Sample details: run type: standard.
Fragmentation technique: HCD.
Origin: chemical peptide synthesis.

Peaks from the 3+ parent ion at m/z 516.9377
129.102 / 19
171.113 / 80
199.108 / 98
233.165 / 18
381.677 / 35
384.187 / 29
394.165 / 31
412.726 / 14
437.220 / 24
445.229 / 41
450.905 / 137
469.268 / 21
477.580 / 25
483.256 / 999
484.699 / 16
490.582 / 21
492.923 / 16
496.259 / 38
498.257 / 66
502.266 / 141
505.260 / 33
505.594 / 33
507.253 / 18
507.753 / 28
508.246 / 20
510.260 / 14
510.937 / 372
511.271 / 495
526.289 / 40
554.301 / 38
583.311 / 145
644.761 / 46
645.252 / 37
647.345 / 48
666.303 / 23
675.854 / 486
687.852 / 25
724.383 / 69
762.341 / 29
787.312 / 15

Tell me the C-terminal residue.
Arginine, i.e. R.

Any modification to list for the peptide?
No reportable modification.

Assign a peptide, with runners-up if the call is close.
{"TPGQNNLNRPGPQR": 0.99}

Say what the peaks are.
483.26 y13+++, 511.27 p-NH3+++, 675.85 y12++, 510.94 p-H2O+++, 583.31 y10++, 450.91 y12+++, 199.11 b2, 171.11 a2, 724.38 y13++, 498.26 b9++, 647.35 y11++, 526.29 y9++, 554.30 y5, 384.19 b4, 687.85 b13++, 469.27 y8++, 412.73 y7++